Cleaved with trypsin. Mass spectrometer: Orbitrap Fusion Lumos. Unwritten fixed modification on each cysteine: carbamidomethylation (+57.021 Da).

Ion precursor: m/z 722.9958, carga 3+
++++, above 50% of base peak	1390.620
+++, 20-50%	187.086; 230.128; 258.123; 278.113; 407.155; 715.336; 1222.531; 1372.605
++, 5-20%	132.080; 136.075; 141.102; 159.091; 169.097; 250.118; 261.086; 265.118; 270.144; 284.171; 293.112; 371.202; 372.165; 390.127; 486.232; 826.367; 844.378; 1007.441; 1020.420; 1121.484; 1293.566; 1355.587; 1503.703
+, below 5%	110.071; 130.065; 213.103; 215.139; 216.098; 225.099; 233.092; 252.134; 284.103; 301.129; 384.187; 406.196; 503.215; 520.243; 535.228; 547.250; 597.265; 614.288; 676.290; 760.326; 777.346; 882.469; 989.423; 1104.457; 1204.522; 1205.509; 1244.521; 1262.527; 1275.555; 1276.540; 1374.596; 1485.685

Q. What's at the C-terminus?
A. Lysine, K.

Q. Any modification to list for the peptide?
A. No modifications to list.

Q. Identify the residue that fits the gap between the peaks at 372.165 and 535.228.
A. Spacing 163.063 -> tyrosine (Y), residue mass 163.063.

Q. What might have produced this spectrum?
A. AWNYELPATNYETQDSHK
Assignment confidence: almost certain
Close rivals: none close

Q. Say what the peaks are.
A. 284.171 [y2] | 371.202 [y3] | 486.232 [y4] | 614.288 [y5] | 715.336 [y6] | 844.378 [y7] | 1007.441 [y8] | 1121.484 [y9] | 1222.531 [y10] | 1293.566 [y11] | 1390.620 [y12] | 1503.703 [y13] | 258.123 [b2] | 372.165 [b3] | 535.228 [b4] | 597.265 [y5-17] | 826.367 [y7-18] | 989.423 [y8-18] | 1104.457 [y9-17] | 1204.522 [y10-18] | 1205.509 [y10-17] | 1275.555 [y11-18] | 1276.540 [y11-17] | 1372.605 [y12-18] | 1485.685 [y13-18] | 760.326 [b6-17] | 230.128 [a2] | 141.102 [int PA-28] | 169.097 [int PA] | 216.098 [int TN] | 225.099 [int SH] | 250.118 [int NY-28] | 252.134 [int PAT-18] | 265.118 [int YE-28] | 270.144 [int PAT] | 278.113 [int NY] | 293.112 [int YE] | 301.129 [int WN] | 384.187 [int PATN] | 406.196 [int YEL] | 407.155 [int NYE] | 520.243 [int NYEL] | 547.250 [int PATNY] | 676.290 [int PATNYE] | 110.071 [imm H] | 136.075 [imm Y] | 159.091 [imm W]

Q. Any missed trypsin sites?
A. None present.

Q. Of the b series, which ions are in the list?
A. b2, b3 and b4.

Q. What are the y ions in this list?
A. y2, y3, y4, y5, y6, y7, y8, y9, y10, y11, y12 and y13.